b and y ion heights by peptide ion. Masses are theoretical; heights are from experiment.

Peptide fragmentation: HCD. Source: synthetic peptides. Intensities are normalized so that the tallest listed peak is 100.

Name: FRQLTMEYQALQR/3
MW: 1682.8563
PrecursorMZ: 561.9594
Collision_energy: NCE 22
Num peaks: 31
175.119 13 y1
244.153 3 y4 2+
303.178 23 y2
304.177 5 b2
308.182 10 y5 2+
323.687 10 b5 2+
389.207 6 b6 2+
389.714 30 y6 2+
416.262 46 y3
432.235 3 b3
453.729 29 b7 2+
454.235 19 y7 2+
487.299 100 y4
519.755 7 y8 2+
535.260 29 b8 2+
545.319 14 b4
570.279 3 y9 2+
599.290 26 b9 2+
615.357 72 y5
634.808 25 b10 2+
646.367 28 b5
691.350 5 b11 2+
755.380 3 b12 2+
777.408 28 b6
778.421 56 y6
906.450 62 b7
907.463 46 y7
1038.504 6 y8
1069.514 14 b8
1197.572 2 b9
1268.609 2 b10

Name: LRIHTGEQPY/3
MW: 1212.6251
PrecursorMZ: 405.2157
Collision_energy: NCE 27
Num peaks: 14
182.081 9 y1
260.671 1 b4 2+
270.192 2 b2
279.134 32 y2
311.195 4 b5 2+
339.706 10 b6 2+
404.227 47 b7 2+
416.185 3 y7 2+
468.257 100 b8 2+
516.783 2 b9 2+
520.335 14 b4
621.383 6 b5
678.405 2 b6
807.447 22 b7

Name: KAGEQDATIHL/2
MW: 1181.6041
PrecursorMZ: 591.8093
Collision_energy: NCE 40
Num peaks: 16
200.139 5 b2
257.161 2 b3
269.161 100 y2
382.245 8 y3
386.203 3 b4
401.190 2 b8 2+
483.293 3 y4
514.262 3 b5
554.330 4 y5
629.289 8 b6
669.357 2 y6
700.326 6 b7
801.374 13 b8
914.458 9 b9
983.479 3 y9
1054.516 3 y10